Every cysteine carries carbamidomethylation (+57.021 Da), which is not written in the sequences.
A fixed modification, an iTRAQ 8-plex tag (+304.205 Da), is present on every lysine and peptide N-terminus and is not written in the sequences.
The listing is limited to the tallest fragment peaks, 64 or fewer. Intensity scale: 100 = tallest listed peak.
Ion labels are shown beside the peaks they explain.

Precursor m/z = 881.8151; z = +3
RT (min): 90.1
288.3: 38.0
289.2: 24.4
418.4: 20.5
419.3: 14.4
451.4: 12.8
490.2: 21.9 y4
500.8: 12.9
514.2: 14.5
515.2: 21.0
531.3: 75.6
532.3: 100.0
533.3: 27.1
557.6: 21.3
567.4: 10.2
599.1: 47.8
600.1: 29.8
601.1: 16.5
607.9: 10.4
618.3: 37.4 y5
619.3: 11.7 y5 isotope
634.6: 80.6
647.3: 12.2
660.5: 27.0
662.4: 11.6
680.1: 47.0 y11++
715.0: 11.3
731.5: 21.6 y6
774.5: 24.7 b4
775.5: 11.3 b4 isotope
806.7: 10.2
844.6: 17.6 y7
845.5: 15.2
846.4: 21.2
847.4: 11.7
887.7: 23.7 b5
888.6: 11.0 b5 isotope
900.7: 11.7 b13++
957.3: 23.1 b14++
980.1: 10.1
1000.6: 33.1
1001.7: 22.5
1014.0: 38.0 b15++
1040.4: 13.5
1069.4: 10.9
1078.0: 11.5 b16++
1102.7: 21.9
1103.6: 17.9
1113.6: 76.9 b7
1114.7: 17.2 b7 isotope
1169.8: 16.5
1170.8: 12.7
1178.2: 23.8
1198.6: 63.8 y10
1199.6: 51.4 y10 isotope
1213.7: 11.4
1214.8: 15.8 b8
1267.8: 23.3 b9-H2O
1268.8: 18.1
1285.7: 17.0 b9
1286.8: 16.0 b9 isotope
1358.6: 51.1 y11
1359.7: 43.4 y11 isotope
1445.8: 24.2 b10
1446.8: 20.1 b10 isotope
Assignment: QLVEIILTACPQELIQAEDR - 0.98
Mods: only the fixed ones
Chemical formula: C108[13C]7H195N30[15N]O37S
Calculated mass: 2642.4256 Da
Protein: Nucleoporin 205 (Nup205, A0A8I5ZJ67)
Neutral mass: 2642.423 Da
Residues whose order the peaks leave open: Q1-E4, P11-E13, A17-R20

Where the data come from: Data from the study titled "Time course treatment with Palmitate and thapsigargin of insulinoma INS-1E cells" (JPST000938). The sample analysed here came from Rattus rattus. Proteins digested, iTRAQ 8-plex labelled, pooled, fractionated by liquid chromatography (fractions each run separately), analysed by LC-MS/MS on LTQ Orbitrap Velos. Sample conditions: material: INS-1E insulinoma cells; strain: INS-1E. Enzyme used for proteolysis: trypsin. Run on LTQ Orbitrap Velos, fragmented with CID. Fragment masses are of low resolution, good to about 0.5 m/z.